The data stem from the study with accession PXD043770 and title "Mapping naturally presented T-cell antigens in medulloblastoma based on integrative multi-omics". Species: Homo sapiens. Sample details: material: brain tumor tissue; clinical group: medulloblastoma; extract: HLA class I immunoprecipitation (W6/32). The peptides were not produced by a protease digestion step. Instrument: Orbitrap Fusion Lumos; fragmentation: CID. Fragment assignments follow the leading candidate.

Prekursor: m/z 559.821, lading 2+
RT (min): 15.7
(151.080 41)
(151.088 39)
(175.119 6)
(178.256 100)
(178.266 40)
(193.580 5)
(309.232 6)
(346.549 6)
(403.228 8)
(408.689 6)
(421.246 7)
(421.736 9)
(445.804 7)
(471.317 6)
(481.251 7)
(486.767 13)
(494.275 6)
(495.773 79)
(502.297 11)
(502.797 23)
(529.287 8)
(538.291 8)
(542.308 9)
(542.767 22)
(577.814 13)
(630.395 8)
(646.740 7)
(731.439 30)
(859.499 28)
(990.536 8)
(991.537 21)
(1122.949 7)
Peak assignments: 175.12 = y1 +R | 403.23 = y3 +VE | 502.30 = y4 +V | 630.40 = y5 +K | 731.44 = y6 +T | 859.50 = y7 +Q | 990.54 = y8 +M | 495.77 = y8²⁺ | 421.25 = y7-H2O²⁺ | 421.74 = y7-NH3²⁺ | 486.77 = y8-H2O²⁺
Matches:
1. KMQTKVVER [99%]
Formula: C47H87N15O14S
Calculated mass: 1117.6278 Da
Intensity explained: 35%
From protein: CLIP-associating protein 1 (CLASP1, Q7Z460)
Protein positions: 1444-1452
Protein's organism: Homo sapiens
Observed mass: 1117.627 Da